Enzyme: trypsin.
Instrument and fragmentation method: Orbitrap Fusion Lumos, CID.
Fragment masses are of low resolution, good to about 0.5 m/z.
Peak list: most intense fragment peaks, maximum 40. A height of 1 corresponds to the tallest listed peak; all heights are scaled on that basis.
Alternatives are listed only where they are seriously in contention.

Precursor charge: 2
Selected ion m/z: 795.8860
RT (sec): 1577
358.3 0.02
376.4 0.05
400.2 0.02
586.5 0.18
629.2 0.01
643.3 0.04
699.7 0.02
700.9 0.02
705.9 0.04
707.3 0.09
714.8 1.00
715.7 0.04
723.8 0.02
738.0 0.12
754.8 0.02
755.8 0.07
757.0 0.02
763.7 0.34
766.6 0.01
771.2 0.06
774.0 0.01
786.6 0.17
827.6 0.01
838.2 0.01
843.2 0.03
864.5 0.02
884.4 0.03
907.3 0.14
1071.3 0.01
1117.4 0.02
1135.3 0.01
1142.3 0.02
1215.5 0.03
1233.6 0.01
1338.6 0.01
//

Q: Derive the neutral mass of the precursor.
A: 1589.757 Da, which is the difference m/z − 1.00728 multiplied by 2.

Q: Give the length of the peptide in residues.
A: Residues: 9.

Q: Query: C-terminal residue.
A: That is lysine (K).

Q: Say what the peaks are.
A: [(376.4, "y1 +K[TMT6plex]"), (586.5, "y3 +PI"), (884.4, "y5 +MS[Phospho]"), (707.3, "b4"), (1215.5, "b8"), (907.3, "b6-H3PO4")]

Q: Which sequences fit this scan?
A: [TMT6plex]-QSM[Oxidation]DMS[Phospho]PIK[TMT6plex] (prob. 99%)

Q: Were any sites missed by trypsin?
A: No missed cleavages.

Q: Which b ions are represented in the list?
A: b4 and b8.

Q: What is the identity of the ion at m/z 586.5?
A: The ion at m/z 586.5 is y3, corresponding to the last 3 residues (PIK), charge 1+.

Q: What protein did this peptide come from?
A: ATP-dependent RNA helicase DHX8 (DHX8, Q14562), residues 455 to 463.